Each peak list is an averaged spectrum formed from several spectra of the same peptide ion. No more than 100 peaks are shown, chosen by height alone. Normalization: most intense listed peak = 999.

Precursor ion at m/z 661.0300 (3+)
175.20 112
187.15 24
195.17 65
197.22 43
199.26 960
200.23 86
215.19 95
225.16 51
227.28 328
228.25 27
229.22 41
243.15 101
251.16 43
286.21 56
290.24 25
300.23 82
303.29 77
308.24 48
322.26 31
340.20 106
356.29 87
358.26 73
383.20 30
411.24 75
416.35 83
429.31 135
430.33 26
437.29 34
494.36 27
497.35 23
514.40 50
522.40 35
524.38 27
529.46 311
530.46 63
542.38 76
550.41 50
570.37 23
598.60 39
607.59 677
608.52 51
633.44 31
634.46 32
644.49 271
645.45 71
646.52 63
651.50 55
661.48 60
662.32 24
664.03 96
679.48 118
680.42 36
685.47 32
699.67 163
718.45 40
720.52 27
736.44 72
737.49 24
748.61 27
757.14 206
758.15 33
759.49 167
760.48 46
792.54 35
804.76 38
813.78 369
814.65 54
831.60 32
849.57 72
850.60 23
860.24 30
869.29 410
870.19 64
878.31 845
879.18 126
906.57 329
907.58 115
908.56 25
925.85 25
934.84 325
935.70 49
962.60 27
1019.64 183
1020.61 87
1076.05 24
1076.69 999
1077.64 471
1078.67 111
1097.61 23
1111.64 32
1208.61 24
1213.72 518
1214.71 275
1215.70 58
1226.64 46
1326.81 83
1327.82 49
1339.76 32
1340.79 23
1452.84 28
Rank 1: LLELDALHGLFDDLIQR
Conf.: almost certain, 99%
PTMs: none | Bond coverage: 16 of 16 | Residues whose order the peaks leave open: none
Labelled peaks: {"175.20": "y1", "303.29": "y2", "416.35": "y3", "529.46": "y4", "644.49": "y5", "759.49": "y6", "906.57": "y7", "1019.64": "y8", "1076.69": "y9", "1213.72": "y10", "607.59": "y10 2+", "1326.81": "y11", "664.03": "y11 2+", "699.67": "y12 2+", "757.14": "y13 2+", "813.78": "y14 2+", "878.31": "y15 2+", "934.84": "y16 2+", "227.28": "b2", "356.29": "b3", "962.60": "b9", "1452.84": "b13", "286.21": "y2-NH3", "869.29": "y15-H2O 2+", "199.26": "a2", "530.46": "y4 13C", "645.45": "y5 13C", "760.48": "y6 13C", "907.58": "y7 13C", "1020.61": "y8 13C", "1077.64": "y9 13C", "1214.71": "y10 13C", "1327.82": "y11 13C"}

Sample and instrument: Source species: Zea mays. The fragments were produced by HCD. Low-resolution MS/MS; allow 0.5 m/z on fragment masses.